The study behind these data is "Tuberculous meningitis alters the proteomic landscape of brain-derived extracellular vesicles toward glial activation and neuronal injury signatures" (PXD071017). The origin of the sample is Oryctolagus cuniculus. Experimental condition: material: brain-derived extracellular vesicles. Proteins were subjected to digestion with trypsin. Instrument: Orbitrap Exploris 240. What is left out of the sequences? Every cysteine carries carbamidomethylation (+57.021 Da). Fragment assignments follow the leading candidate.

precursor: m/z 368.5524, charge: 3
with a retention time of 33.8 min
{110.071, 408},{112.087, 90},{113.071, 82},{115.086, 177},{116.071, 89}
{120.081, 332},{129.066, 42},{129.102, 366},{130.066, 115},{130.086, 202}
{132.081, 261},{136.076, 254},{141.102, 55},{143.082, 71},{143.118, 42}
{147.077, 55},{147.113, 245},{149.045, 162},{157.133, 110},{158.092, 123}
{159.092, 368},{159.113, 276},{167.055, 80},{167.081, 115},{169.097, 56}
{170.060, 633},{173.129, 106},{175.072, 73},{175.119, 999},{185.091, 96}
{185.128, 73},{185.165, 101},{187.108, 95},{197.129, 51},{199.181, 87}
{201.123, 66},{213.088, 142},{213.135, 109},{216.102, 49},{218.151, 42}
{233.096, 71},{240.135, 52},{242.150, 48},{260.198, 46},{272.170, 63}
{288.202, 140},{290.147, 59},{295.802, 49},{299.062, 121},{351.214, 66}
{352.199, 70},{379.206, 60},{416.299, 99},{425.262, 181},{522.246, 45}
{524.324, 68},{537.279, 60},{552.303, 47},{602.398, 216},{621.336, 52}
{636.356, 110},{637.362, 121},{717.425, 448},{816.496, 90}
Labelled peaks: y1 175.12, y3 416.30, y5 602.40, y6 717.43, y7 816.50, b2 201.12, y1-NH3 158.09, a2 173.13, imm R-NH3 112.09
First choice: LSSVDSVLKR, high, 99%
Modified residues: none
Calculated monoisotopic mass: 1102.6346 Da
Mass error: +0.7 ppm
Share of listed intensity explained: 24%
Cleavages seen: 6 of 9
Observed mass: 1102.635 Da
Residues the ladder does not order: L1-S2, S6-V7, L8-K9